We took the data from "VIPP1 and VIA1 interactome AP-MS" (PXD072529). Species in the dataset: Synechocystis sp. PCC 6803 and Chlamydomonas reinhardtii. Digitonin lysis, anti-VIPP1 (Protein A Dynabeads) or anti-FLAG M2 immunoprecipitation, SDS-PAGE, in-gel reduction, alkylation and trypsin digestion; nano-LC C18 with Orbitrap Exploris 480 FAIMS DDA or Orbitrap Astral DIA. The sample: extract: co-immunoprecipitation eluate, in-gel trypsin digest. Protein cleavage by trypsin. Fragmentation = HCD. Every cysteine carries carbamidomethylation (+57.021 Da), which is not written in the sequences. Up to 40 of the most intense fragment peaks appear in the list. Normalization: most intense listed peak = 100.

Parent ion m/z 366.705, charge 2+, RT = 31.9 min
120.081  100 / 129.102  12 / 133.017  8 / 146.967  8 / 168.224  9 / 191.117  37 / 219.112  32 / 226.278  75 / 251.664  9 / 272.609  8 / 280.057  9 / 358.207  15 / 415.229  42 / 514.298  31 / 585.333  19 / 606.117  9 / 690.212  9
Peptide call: FAVGPNK
Probability correct: 0.99
Mods: none
Molecular formula: C34H53N9O9
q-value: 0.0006
Order not shown by the fragments: P5-K7
Interpreted peaks: 358.207 y3 +PNK; 415.229 y4 +G; 514.298 y5 +V; 585.333 y6 +A; 219.112 b2 +FA; 129.102 y1-H2O; 191.117 a2; 120.081 imm F